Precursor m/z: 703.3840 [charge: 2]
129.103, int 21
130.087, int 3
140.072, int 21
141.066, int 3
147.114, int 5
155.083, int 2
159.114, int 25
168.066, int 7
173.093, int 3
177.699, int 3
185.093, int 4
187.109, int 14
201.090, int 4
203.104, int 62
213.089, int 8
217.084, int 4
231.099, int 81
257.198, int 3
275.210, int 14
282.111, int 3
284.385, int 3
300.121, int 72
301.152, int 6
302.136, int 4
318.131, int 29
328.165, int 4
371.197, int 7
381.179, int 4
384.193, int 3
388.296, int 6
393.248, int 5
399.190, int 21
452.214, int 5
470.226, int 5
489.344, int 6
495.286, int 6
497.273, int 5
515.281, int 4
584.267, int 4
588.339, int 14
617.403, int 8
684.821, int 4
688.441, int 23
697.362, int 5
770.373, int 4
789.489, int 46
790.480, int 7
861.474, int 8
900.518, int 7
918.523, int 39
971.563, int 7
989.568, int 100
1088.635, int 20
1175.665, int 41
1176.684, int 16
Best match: TESVAETAQTIKK
P(correct): 99%
Share of listed intensity explained: 84%
Taxon: Homo sapiens
Precursor neutral mass: 1404.753 Da
Order taken from the database: T1-E2
Fragment assignments: 129.103 y1-18 | 130.087 y1-17 | 147.114 y1 | 155.083 internal-TA-18 | 159.114 internal-SV-28 | 173.093 internal-TA | 187.109 internal-SV | 201.090 internal-AE | 203.104 a2 | 213.089 b2-18 | 217.084 internal-ES | 231.099 b2 | 257.198 y2-18 | 275.210 y2 | 300.121 b3-18 | 301.152 internal-TAQ | 302.136 internal-AET | 318.131 b3 | 388.296 y3 | 399.190 b4-18 | 470.226 b5-18 | 489.344 y4 | 495.286 y9(2+) | 588.339 y11(2+) | 617.403 y5 | 688.441 y6 | 789.489 y7 | 900.518 y8-18 | 918.523 y8 | 971.563 y9-18 | 989.568 y9 | 1088.635 y10 | 1175.665 y11

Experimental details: Sample organism: Homo sapiens. MS/MS fragmentation: HCD.